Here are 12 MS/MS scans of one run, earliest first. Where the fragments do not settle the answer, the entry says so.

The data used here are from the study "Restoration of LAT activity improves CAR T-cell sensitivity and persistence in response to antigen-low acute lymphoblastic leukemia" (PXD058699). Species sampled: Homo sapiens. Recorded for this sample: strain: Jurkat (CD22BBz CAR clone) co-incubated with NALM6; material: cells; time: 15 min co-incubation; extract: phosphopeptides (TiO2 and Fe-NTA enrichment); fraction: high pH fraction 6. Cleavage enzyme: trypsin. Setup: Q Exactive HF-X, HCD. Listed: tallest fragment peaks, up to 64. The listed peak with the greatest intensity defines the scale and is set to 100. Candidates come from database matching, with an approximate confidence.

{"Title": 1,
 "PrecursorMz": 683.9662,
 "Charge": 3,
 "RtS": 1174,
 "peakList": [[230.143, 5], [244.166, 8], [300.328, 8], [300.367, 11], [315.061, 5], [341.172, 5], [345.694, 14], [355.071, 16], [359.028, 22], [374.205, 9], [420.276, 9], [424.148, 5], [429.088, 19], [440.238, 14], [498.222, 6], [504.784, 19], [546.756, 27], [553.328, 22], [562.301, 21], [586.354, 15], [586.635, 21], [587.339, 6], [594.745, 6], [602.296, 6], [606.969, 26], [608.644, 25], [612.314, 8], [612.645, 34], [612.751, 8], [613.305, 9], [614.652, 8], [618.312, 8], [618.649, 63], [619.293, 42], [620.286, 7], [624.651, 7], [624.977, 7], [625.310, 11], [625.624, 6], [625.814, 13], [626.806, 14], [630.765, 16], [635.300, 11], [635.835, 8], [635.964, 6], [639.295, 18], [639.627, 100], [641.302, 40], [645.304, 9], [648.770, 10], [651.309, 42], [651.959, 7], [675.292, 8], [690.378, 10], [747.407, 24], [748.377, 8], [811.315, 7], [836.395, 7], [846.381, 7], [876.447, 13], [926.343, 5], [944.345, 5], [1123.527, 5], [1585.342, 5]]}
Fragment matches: {"341.17": "y2", "345.69": "y5++", "374.21": "y6++", "440.24": "y3", "504.78": "y8++", "553.33": "y4", "562.30": "y9++", "651.31": "prec-H3PO4+++", "690.38": "y5", "747.41": "y6", "876.45": "y7", "944.35": "b8-H3PO4"}
Top hit: S[Phospho]S[Phospho]R[Label:13C(6)]SVEDDK[Label:2H(4)]EGHLVC[Carbamidomethyl]R[Label:13C(6)]
Match probability: 35%
Could also be: S[Phospho]SR[Label:13C(6)]S[Phospho]VEDDK[Label:2H(4)]EGHLVC[Carbamidomethyl]R[Label:13C(6)], probability 35%; SS[Phospho]R[Label:13C(6)]S[Phospho]VEDDK[Label:2H(4)]EGHLVC[Carbamidomethyl]R[Label:13C(6)], probability 25%
Source protein: Dual specificity protein kinase CLK3 (CLK3, P49761)

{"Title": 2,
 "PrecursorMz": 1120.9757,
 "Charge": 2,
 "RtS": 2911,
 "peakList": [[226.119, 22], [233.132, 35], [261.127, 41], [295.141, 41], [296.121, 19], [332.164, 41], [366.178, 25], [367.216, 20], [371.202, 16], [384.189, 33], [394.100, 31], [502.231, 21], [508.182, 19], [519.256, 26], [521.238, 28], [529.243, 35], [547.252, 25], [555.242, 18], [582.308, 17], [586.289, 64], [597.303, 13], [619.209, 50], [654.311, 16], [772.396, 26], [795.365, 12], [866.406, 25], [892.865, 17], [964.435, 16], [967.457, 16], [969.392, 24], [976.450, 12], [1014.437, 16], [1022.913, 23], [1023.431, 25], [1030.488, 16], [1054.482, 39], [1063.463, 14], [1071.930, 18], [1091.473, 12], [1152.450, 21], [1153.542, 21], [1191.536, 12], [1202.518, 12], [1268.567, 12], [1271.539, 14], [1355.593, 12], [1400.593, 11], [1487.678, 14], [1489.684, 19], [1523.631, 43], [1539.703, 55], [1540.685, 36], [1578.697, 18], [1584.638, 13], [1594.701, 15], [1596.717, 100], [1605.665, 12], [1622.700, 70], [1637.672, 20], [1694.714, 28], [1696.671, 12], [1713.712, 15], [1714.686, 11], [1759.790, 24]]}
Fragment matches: {"226.12": "internal GPA", "295.14": "b4-H2O", "366.18": "b5-H2O", "367.22": "y3", "384.19": "b5", "519.26": "a6", "529.24": "b6-H2O", "547.25": "b6", "597.30": "y5", "795.37": "y7-H3PO4", "866.41": "y8-H3PO4", "964.44": "y19-H3PO4++", "967.46": "y9-H3PO4", "1054.48": "y10-H3PO4", "1152.45": "y10", "1153.54": "y11-H3PO4", "1539.70": "y15-H3PO4", "1596.72": "y16-H3PO4", "1637.67": "y15", "1759.79": "y17-H3PO4"}
Top hit: TGGPAYGPSSDVSTAS[Phospho]ETESEK[Label:2H(4)]
Match probability: 95%
Monoisotopic mass: 2239.9308 Da; Intensity explained: 37%; Source protein: RNA-binding protein FXR2 (FXR2, P51116); Residues the ladder does not order: T1-A5, P8-V12, S13-E17, T18-E19, S20-K22

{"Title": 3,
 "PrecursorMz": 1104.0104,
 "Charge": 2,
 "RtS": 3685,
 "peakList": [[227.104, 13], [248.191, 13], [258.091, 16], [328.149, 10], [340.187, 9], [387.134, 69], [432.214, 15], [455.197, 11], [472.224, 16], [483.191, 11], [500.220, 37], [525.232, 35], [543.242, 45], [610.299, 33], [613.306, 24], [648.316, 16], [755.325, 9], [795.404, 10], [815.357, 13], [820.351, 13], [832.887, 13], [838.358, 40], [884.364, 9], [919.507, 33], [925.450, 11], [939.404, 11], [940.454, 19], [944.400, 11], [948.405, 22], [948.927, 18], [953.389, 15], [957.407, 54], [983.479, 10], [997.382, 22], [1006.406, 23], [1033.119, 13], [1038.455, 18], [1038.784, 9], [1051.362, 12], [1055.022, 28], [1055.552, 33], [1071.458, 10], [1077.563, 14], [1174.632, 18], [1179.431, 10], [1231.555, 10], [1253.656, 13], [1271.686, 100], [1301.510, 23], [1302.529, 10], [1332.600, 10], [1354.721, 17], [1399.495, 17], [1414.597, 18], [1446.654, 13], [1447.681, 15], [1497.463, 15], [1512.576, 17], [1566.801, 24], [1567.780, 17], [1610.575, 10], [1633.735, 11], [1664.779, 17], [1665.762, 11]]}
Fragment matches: {"328.15": "b3", "525.23": "b5-H2O", "543.24": "b5", "610.30": "y5", "755.33": "b7", "832.89": "y15++", "838.36": "b8-H3PO4", "919.51": "y8", "1055.02": "prec-H3PO4++", "1077.56": "y10", "1174.63": "y11", "1253.66": "y12-H2O", "1271.69": "y12", "1354.72": "y13-H3PO4", "1566.80": "y15-H3PO4", "1664.78": "y15"}
Top hit: TPESQPDT[Phospho]PPGTPLVSQDEK[Label:2H(4)]
Match probability: 90%
Monoisotopic mass: 2205.9980 Da; Intensity explained: 36%; Source protein: Bifunctional polynucleotide phosphatase/kinase (PNKP, Q96T60); Residues the ladder does not order: T1-E3, S4-Q5, P6-D7, G11-T12, P13-V15, S16-K20

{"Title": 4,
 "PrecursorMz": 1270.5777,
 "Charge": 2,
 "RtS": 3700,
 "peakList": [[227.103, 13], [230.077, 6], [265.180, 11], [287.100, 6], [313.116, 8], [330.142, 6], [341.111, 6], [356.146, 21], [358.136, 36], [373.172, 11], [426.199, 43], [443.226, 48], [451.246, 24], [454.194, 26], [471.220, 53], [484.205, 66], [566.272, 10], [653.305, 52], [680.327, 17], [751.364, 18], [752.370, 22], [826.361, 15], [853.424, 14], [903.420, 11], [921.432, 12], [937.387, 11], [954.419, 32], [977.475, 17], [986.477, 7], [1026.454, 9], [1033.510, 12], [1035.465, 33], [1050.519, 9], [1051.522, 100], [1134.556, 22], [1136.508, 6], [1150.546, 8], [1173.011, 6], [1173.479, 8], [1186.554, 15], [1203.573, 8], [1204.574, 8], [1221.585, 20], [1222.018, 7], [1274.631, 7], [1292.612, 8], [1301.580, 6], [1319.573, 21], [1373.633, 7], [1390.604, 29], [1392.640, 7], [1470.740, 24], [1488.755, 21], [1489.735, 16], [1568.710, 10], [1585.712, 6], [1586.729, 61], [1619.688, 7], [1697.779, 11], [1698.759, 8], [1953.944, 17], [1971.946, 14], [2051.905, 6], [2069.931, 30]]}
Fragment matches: {"227.10": "internal PE", "230.08": "internal DN", "265.18": "y2", "287.10": "internal GDN", "330.14": "a4", "341.11": "b4-NH3", "356.15": "internal PEE", "358.14": "b4", "443.23": "a5", "451.25": "y4", "454.19": "b5-NH3", "471.22": "b5", "484.21": "internal PEEQ", "566.27": "y5", "653.31": "y6", "680.33": "internal PEEQPV", "752.37": "y7", "826.36": "b8", "853.42": "y8", "937.39": "b9-NH3", "954.42": "b9", "986.48": "y19-H3PO4++", "1026.45": "y19-H2O++", "1033.51": "y10-H2O", "1035.47": "y19++", "1051.52": "y10", "1134.56": "y11-H3PO4", "1150.55": "b11", "1203.57": "b12-H2O", "1204.57": "b12-H2O isotope", "1221.59": "b12", "1319.57": "y12", "1390.60": "y13", "1488.76": "y15-H3PO4", "1568.71": "y15-H2O", "1586.73": "y15", "1697.78": "y16-NH3", "1971.95": "y19-H3PO4", "2051.91": "y19-H2O", "2069.93": "y19"}
Top hit: AGDNIPEEQPVAST[Phospho]PTTVSDGENK[Label:2H(4)]
Match probability: 98%
Monoisotopic mass: 2539.1265 Da; Intensity explained: 77%; Source protein: Thioredoxin-related transmembrane protein 2 (TMX2, Q9Y320); Residues the ladder does not order: A1-N4, P6-E8, P10-V11, S13-T14, P15-T16, G21-E22, N23-K24

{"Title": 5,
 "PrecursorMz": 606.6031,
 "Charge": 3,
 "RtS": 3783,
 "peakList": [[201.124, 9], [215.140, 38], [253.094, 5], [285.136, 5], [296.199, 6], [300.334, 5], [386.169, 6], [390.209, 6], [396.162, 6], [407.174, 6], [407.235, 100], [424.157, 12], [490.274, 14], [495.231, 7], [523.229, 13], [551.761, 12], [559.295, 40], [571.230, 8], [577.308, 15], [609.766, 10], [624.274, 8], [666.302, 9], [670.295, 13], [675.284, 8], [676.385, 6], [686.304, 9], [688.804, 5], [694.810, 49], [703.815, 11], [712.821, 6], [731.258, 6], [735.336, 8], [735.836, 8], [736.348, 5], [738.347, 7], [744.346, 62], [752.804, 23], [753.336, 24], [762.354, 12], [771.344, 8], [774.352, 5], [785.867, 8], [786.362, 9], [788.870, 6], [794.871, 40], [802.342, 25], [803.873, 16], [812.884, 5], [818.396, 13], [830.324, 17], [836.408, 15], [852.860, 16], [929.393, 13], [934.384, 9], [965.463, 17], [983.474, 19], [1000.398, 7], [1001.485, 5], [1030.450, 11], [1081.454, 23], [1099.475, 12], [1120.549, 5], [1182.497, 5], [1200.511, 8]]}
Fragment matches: {"201.12": "internal TV", "215.14": "b2", "253.09": "internal DH", "285.14": "internal HF", "296.20": "b3-H2O", "386.17": "internal VGND", "390.21": "y3-NH3", "407.17": "internal FC[Carbamidomethyl]V", "407.24": "y3", "424.16": "internal GNDH", "490.27": "y4-H3PO4", "571.23": "y4-NH3", "577.31": "y5-H3PO4", "609.77": "y9++", "675.28": "y5", "703.82": "y12-H3PO4++", "752.80": "y12++", "774.35": "y6", "802.34": "y13++", "803.87": "y14-H3PO4++", "836.41": "y7-H3PO4", "852.86": "y14++", "934.38": "y7", "983.47": "y8-H3PO4", "1081.45": "y8", "1200.51": "y9-H2O"}
Top hit: ITVGNDHFC[Carbamidomethyl]VST[Phospho]PER[Label:13C(6)]
Match probability: 90%
Could also be: ITVGNDHFC[Carbamidomethyl]VS[Phospho]TPER[Label:13C(6)], probability 10%
Monoisotopic mass: 1816.7911 Da; Intensity explained: 46%; Source protein: Zinc finger protein 318 (ZNF318, Q5VUA4); Residues the ladder does not order: G4-D6, S11-T12, P13-R15

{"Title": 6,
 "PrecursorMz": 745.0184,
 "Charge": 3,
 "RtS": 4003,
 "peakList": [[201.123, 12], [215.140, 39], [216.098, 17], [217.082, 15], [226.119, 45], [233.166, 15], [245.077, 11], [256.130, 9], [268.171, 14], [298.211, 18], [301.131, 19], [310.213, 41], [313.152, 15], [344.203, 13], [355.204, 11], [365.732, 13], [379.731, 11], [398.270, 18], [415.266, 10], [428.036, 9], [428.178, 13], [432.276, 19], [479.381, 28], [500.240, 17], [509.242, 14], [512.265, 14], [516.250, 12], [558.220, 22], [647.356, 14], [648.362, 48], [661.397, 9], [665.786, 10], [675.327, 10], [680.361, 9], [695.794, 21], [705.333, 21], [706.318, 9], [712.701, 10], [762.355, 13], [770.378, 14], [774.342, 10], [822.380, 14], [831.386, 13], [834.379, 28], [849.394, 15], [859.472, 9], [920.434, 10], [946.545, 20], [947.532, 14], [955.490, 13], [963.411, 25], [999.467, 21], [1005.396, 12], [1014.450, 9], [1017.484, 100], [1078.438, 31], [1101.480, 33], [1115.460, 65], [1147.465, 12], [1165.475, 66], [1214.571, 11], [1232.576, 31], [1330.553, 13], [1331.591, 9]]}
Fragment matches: {"215.14": "b2", "256.13": "internal PAS", "268.17": "y2", "310.21": "b3-H2O", "313.15": "internal SQP", "355.20": "y3", "509.24": "y10-H3PO4++", "665.79": "y12++", "675.33": "y6-H3PO4", "762.36": "y7-H3PO4", "849.39": "y8-H3PO4", "920.43": "y9-H3PO4", "1017.48": "y10-H3PO4", "1115.46": "y10", "1232.58": "y12-H3PO4", "1330.55": "y12"}
Top hit: LTIFGNSAVSQPASSS[Phospho]NHSSR[Label:13C(6)]
Match probability: 75%
Could also be: LTIFGNSAVSQPASSSNHS[Phospho]SR[Label:13C(6)], probability 5%; LTIFGNSAVSQPASS[Phospho]SNHSSR[Label:13C(6)], probability 5%
Source protein: E3 ubiquitin-protein ligase NEDD4 (NEDD4, P46934)

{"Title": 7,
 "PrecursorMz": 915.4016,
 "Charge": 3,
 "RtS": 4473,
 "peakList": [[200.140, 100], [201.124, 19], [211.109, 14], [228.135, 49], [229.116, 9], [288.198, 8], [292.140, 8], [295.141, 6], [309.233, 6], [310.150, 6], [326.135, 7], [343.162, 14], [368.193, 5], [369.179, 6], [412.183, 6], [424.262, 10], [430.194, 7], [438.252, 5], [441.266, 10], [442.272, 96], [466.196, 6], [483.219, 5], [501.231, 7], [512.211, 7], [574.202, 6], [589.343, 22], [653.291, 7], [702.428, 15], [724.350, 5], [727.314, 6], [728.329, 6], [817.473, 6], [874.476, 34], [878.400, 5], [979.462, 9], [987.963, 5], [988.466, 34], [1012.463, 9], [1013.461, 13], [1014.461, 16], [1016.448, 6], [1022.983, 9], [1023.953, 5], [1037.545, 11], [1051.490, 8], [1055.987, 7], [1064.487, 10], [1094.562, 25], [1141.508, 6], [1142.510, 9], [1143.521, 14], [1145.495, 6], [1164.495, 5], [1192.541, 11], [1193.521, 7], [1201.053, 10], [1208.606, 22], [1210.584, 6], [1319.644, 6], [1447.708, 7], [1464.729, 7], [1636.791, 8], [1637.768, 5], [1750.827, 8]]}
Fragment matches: {"200.14": "a2", "211.11": "b2-NH3", "228.14": "b2", "288.20": "y2", "292.14": "internal PGH", "326.14": "b3-NH3", "343.16": "b3", "412.18": "b4-H2O", "424.26": "y4-H2O", "430.19": "b4", "442.27": "y4", "483.22": "b5-H2O", "501.23": "b5", "512.21": "internal PQNGD", "589.34": "y5", "702.43": "y6", "724.35": "y13-NH3++", "874.48": "y8", "979.46": "y18-H2O++", "988.47": "y18++", "1022.98": "y19-H3PO4++", "1037.55": "y9", "1094.56": "y10", "1208.61": "y11", "1319.64": "y12-NH3", "1447.71": "y13-NH3", "1464.73": "y13", "1636.79": "y15", "1750.83": "y16"}
Top hit: NLDSATS[Phospho]PQNGDQQNGYGDLFPGHK[Label:2H(4)]
Match probability: 98%
Monoisotopic mass: 2743.1813 Da; Intensity explained: 67%; Source protein: Mastermind-like protein 1 (MAML1, Q92585); Residues the ladder does not order: N1-L2, T6-S7, P8-Q9, G11-D12, G18-D19, P22-G23, H24-K25

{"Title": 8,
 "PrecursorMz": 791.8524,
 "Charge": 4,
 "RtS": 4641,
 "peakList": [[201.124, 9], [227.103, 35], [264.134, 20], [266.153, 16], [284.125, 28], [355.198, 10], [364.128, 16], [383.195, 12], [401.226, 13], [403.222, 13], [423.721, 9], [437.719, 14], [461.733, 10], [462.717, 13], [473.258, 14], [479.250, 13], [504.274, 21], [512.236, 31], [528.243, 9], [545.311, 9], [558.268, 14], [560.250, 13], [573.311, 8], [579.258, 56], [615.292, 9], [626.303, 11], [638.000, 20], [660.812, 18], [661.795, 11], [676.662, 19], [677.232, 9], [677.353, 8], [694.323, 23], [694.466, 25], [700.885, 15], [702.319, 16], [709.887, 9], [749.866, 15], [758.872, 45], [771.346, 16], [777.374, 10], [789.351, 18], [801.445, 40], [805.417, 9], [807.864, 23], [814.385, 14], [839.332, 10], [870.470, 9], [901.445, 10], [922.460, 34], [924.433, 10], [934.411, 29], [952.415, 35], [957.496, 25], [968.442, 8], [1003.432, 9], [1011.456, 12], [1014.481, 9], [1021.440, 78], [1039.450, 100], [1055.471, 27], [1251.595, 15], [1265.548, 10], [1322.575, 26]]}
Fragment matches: {"201.12": "b2", "227.10": "internal PE", "284.13": "internal PEG", "364.13": "internal PVS[Phospho]", "383.20": "internal PEGV", "401.23": "y7++", "403.22": "y3", "479.25": "y9-H3PO4++", "504.27": "y4", "512.24": "internal PEGVE", "528.24": "y9++", "558.27": "b5", "560.25": "internal PVS[Phospho]PV", "615.29": "b6", "626.30": "y11++", "660.81": "y12-H3PO4++", "661.80": "b13++", "702.32": "b7", "758.87": "y14-H3PO4++", "771.35": "b8-H2O", "789.35": "b8", "801.45": "y7", "807.86": "y14++", "870.47": "y8-H3PO4", "901.45": "y17-H3PO4++", "934.41": "b9-H2O", "952.42": "b9", "957.50": "y9-H3PO4", "968.44": "y8", "1011.46": "a10", "1014.48": "y19-H3PO4++", "1021.44": "b10-H2O", "1039.45": "b10", "1055.47": "y9", "1251.60": "y11", "1265.55": "b12", "1322.58": "b13"}
Top hit: SLGYHGSSYSPEGVEPVS[Phospho]PVSS[Phospho]PSLTHDK[Label:2H(4)]
Match probability: 98%
Monoisotopic mass: 3163.3726 Da; Intensity explained: 66%; Source protein: Nuclear receptor corepressor 2 (NCOR2, Q9Y618); Residues the ladder does not order: S1-L2, G3-H5, P11-E12, V14-E15, P16-S18, P19-V20, P23-L25, H27-K29

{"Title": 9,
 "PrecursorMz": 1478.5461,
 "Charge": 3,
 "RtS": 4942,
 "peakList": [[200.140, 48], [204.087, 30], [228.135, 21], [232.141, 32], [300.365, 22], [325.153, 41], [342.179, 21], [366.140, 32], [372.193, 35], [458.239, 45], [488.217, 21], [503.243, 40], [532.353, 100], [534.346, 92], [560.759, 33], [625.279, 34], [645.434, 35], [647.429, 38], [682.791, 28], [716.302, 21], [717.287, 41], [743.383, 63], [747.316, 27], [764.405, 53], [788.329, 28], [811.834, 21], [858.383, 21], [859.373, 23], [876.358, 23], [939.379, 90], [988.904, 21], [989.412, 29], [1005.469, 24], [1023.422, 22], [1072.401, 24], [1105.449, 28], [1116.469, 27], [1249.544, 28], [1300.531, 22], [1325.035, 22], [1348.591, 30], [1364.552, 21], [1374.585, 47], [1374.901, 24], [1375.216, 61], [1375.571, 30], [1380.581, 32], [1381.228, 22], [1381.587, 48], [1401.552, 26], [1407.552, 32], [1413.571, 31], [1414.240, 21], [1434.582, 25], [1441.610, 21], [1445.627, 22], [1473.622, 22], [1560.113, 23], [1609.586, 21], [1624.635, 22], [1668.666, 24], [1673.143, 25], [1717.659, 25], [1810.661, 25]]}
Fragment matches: {"200.14": "a2", "228.14": "b2", "232.14": "y2", "325.15": "b3-NH3", "342.18": "b3", "372.19": "y6++", "458.24": "y4", "488.22": "b4-NH3", "503.24": "y8++", "560.76": "y9++", "625.28": "y10++", "682.79": "y11++", "716.30": "b6-H2O", "717.29": "b6-NH3", "743.38": "y6", "747.32": "y12++", "788.33": "b7-NH3", "811.83": "y13++", "858.38": "b8-H2O", "876.36": "y14++", "939.38": "y16-H3PO4++", "988.90": "y17-H3PO4++", "989.41": "y17-H3PO4++ isotope", "1005.47": "y8", "1072.40": "y18-H3PO4++", "1116.47": "b10-NH3", "1249.54": "y10"}
Top hit: QVNYNDAAQEDQDNQS[Phospho]EYS[Phospho]VGS[Phospho]EEEDEDFDERPEGR
Match probability: 75%
Could also be: QVNYNDAAQEDQDNQSEY[Phospho]S[Phospho]VGS[Phospho]EEEDEDFDERPEGR, probability 10%
Source protein: Chromodomain-helicase-DNA-binding protein 3 (CHD3, Q12873)

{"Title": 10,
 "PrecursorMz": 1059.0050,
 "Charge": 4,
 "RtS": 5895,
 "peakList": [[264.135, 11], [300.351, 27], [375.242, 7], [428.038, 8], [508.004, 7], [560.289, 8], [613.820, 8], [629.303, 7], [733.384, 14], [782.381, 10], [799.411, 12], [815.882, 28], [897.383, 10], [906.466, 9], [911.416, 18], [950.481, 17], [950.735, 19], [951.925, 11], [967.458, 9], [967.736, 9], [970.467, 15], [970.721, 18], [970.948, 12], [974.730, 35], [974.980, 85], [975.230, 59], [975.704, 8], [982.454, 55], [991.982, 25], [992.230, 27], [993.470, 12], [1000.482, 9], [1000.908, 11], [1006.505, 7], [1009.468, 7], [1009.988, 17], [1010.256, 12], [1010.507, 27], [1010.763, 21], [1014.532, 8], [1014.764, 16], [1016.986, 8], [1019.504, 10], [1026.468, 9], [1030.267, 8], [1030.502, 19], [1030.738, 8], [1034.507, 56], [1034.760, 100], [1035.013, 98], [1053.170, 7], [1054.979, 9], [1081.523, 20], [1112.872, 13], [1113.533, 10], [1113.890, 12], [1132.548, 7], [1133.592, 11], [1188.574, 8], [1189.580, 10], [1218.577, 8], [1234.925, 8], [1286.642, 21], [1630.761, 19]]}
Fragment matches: {"782.38": "b15-H3PO4++", "799.41": "b8-H3PO4", "815.88": "y16++", "897.38": "b8", "911.42": "y9", "974.73": "y37++++", "974.98": "y37++++ isotope", "975.23": "y37++++ 2nd isotope", "982.45": "y10", "1034.51": "prec-H3PO4++++", "1034.76": "prec-H3PO4++++ isotope", "1035.01": "prec-H3PO4++++ 2nd isotope", "1081.52": "y11", "1112.87": "y32+++", "1188.57": "y23++", "1218.58": "y12", "1286.64": "y25++", "1630.76": "y16"}
Top hit: AVS[Phospho]PPHLDGPPSPR[Label:13C(6)]S[Phospho]PVIGSEVFLPNSNHVASGAGEAEER[Label:13C(6)]
Match probability: 30%
Could also be: AVS[Phospho]PPHLDGPPS[Phospho]PR[Label:13C(6)]SPVIGSEVFLPNSNHVASGAGEAEER[Label:13C(6)], probability 25%

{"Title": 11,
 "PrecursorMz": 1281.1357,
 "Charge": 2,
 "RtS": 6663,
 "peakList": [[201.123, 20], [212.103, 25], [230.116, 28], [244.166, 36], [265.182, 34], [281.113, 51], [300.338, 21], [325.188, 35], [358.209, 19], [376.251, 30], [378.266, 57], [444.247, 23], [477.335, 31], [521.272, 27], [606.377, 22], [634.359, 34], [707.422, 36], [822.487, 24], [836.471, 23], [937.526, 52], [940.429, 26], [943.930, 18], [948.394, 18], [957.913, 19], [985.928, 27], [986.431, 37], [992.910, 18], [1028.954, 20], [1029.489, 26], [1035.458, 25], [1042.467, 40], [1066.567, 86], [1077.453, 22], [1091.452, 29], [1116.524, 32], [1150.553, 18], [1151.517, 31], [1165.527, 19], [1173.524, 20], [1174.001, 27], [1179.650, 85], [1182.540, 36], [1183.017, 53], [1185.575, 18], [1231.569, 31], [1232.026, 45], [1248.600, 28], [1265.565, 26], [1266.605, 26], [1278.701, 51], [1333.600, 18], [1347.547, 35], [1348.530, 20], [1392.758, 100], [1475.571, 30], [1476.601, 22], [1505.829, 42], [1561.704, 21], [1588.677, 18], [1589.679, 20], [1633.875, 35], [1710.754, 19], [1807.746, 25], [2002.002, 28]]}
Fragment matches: {"265.18": "y2", "325.19": "b3-H2O", "378.27": "y3", "444.25": "b4", "477.34": "y4", "606.38": "y5", "707.42": "y6", "836.47": "y7", "937.53": "y8", "1066.57": "y9", "1151.52": "b10-H2O", "1179.65": "y10", "1185.58": "b11-H3PO4", "1265.57": "b11-H2O", "1278.70": "y11", "1392.76": "y12", "1505.83": "y13", "1633.88": "y14"}
Top hit: LTQTS[Phospho]STEQLNVLETETEVLNK[Label:2H(4)]
Match probability: 45%
Could also be: LTQTSS[Phospho]TEQLNVLETETEVLNK[Label:2H(4)], probability 35%; LTQTSST[Phospho]EQLNVLETETEVLNK[Label:2H(4)], probability 10%
Source protein: WD repeat-containing protein 44 (WDR44, Q5JSH3)

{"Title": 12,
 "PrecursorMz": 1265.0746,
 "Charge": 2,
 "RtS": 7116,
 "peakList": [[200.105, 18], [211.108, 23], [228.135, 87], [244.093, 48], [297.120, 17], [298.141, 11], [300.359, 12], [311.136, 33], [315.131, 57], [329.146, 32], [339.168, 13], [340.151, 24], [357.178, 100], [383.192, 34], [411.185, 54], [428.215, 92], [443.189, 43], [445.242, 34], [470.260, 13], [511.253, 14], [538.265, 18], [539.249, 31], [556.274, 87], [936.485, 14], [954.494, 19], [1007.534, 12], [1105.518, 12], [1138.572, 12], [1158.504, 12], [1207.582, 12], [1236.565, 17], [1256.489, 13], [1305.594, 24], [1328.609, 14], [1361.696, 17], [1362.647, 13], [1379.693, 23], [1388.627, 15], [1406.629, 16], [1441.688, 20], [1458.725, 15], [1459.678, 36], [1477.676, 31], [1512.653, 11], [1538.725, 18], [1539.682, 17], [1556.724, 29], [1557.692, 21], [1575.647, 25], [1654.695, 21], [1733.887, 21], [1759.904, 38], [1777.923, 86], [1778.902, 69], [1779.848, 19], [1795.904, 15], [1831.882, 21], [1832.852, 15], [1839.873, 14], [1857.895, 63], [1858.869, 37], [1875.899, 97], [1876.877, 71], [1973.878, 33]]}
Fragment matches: {"200.11": "internal AQ", "211.11": "b2-NH3", "228.14": "b2", "244.09": "internal NE", "297.12": "internal NEA-H2O", "311.14": "internal EAQ-H2O", "315.13": "internal NEA", "329.15": "internal EAQ", "339.17": "b3-H2O", "340.15": "b3-NH3", "357.18": "b3", "411.19": "b4-NH3", "428.22": "b4", "443.19": "internal NEAQ", "470.26": "internal PSTIA", "538.27": "b5-H2O", "539.25": "b5-NH3", "556.27": "b5", "936.49": "b9-H2O", "954.49": "b9", "1105.52": "y9", "1236.57": "y10", "1305.59": "y11-H3PO4", "1477.68": "y13-H3PO4", "1575.65": "y13", "1875.90": "y17-H3PO4", "1973.88": "y17"}
Top hit: LNEAQPSTIATS[Phospho]MR[Label:13C(6)]DS[Phospho]LIDSLT
Match probability: 30%
Could also be: LNEAQPSTIATS[Phospho]MR[Label:13C(6)]DSLIDS[Phospho]LT, probability 30%; LNEAQPSTIATS[Phospho]MR[Label:13C(6)]DSLIDSLT[Phospho], probability 20%